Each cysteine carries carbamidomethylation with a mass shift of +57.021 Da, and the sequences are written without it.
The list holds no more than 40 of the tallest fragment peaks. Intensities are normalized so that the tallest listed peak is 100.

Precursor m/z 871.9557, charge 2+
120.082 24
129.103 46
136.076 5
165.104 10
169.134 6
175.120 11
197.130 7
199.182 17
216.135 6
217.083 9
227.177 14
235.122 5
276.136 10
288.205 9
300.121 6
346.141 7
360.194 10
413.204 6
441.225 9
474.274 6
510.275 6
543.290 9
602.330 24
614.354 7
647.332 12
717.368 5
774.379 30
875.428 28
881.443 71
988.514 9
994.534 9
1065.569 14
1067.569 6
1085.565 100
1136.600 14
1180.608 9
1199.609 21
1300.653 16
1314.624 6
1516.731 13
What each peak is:
| m/z | ion |
|---|---|
| 1085.565 | y(10) |
| 774.379 | y(7) |
| 875.428 | y(8) |
| 602.330 | y(5) |
| 1199.609 | y(11) |
| 199.182 | a(2) |
| 1300.653 | y(12) |
| 227.177 | b(2) |
| 1516.731 | y(14) |
| 175.120 | y(1) |
| 988.514 | y(9) |
| 217.083 | internal-SE |
| 288.205 | y(2) |
| 543.290 | y(10)(2+) |
| 474.274 | y(4) |
Top hit: LLSETNPLTGDQGEIR, probability 99%
Error: +7.0 ppm; Share of listed intensity explained: 50%; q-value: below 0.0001; Precursor neutral mass: 1741.897 Da; Residues whose order the peaks leave open: S3-E4, G10-D11, G13-E14

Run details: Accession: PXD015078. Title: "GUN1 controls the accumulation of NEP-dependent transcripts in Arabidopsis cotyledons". organism=Arabidopsis thaliana. Conditions of this sample: strain: Col-0; genotype: wild type; material: seedlings (cotyledons); treatment: lincomycin; time: 6 days after sowing; extract: soluble protein fraction. Proteins were proteolysed with trypsin. MS used: Q Exactive.